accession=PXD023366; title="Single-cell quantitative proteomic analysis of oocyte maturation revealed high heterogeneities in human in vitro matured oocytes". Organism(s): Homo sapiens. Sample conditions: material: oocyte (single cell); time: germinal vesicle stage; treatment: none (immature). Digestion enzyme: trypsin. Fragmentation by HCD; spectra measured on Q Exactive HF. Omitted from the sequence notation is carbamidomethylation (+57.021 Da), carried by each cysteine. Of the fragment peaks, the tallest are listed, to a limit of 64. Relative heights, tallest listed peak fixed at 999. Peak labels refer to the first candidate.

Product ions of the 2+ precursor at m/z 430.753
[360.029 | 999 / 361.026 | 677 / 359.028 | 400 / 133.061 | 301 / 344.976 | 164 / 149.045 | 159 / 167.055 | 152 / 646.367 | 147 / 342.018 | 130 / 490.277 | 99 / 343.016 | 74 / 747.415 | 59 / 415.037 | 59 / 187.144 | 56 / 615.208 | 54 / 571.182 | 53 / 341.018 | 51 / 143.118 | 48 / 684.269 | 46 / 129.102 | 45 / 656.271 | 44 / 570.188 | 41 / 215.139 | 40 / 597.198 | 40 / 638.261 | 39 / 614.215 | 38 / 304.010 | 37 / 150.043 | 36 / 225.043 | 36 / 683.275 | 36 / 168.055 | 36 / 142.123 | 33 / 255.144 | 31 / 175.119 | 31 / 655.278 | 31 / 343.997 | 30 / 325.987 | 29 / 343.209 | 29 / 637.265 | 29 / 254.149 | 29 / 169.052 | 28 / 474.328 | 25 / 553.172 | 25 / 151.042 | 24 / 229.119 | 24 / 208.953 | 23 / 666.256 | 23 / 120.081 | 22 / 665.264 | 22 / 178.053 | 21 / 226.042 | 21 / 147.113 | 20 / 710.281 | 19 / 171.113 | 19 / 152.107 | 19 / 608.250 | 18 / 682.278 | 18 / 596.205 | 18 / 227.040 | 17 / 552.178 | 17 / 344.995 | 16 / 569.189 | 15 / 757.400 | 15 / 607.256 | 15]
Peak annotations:
m/z 175.119: y1+ +R
m/z 343.209: y3+ +AP
m/z 490.277: y4+ +F
m/z 646.367: y6+ +GV
m/z 747.415: y7+ +T
m/z 215.139: b2+ +LT
m/z 255.144: y2-NH3+
m/z 254.149: b3-H2O+
m/z 187.144: a2+
m/z 120.081: imm F
ID: LTGVFAPR (0.70); or another sequence or form (0.30)
Precursor neutral mass: 859.491 Da